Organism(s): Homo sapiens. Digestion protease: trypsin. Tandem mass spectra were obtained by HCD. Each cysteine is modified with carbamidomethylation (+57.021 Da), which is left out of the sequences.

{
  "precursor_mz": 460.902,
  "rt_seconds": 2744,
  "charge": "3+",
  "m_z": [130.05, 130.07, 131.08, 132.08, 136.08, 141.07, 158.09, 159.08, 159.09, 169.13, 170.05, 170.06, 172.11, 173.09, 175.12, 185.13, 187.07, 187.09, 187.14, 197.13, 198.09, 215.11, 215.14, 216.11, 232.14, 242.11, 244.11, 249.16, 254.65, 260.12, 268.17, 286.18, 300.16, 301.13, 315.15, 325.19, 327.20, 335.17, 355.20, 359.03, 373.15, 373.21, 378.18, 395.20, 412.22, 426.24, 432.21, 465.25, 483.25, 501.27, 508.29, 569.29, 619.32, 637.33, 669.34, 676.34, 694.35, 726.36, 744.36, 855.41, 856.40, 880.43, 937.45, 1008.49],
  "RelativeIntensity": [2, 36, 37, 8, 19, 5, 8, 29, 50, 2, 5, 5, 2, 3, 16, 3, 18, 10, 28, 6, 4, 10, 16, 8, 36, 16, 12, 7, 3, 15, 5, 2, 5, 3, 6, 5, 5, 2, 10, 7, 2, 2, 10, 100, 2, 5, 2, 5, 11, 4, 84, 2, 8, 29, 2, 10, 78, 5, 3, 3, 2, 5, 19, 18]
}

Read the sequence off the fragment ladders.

From precursor m/z 460.902 and charge 3+, the neutral mass comes to 1379.684 Da.

In the y series, reading runs from the C-terminus and begins at water plus a proton (19.018):
y1 175.12: +156.10 = R
y2 232.14: +57.02 = G
y3 395.20: +163.06 = Y
y4 508.29: +113.09 = L/I
y5 637.33: +129.04 = E
y6 694.35: +57.02 = G
y7 880.43: +186.08 = W
y8 937.45: +57.02 = G
y9 1008.49: +71.04 = A
Taking the last y ion from MH+ leaves 372.20 = an unread stretch

With a proton (1.007) as the starting point, the b ladder from the N-terminus reads:
b2 159.08: +158.07 = perhaps A + S, or G + T (order unknown)
b3 260.12: +101.04 = T
b4 373.21: +113.09 = L/I
b 744.36: +371.15 = an unread stretch

The steps fix (158.07 Da)TLAGWGELYGR, where a mass stands for residues that they leave open. L stands for leucine or isoleucine, which have the same mass.

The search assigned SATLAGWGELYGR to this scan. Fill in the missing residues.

SA weighs 158.069, for the gap of 158.07.
The whole peptide comes to 1379.683 Da, against 1379.684 measured.

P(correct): 99%
Peaks accounted for: y3 = 395.20 | y4 = 508.29 | y6 = 694.35 | W immonium = 159.09 | a2 = 131.08 | y2 = 232.14 | b2 = 159.08 | y5 = 637.33 | int(TL-CO) = 187.14 | Y immonium = 136.08 | y8 = 937.45 | y9 = 1008.49 | int(GE) = 187.07 | y1 = 175.12 | int(TL) = 215.14 | b3-H2O = 242.11 | b3 = 260.12 | int(GW) = 244.11 | b6-H2O = 483.25 | y2-NH3 = 215.11 | y6-H2O = 676.34 | b4-H2O = 355.20 | y3-NH3 = 378.18 | int(GW-CO) = 216.11 | y1-NH3 = 158.09 | y5-H2O = 619.32 | int(TL-H2O) = 197.13 | int(AGW) = 315.15 | b5-H2O = 426.24 | y7 = 880.43 | b8-H2O = 726.36 | int(GEL) = 300.16 | int(ATL-H2O) = 268.17 | b2-H2O = 141.07 | y4²⁺ = 254.65 | b8 = 744.36 | int(GWG) = 301.13 | int(AT) = 173.09 | int(LA) = 185.13 | int(ATL) = 286.18 | b4 = 373.21 | int(WGE) = 373.15 | b7-H2O = 669.34 | y7-NH3²⁺ = 432.21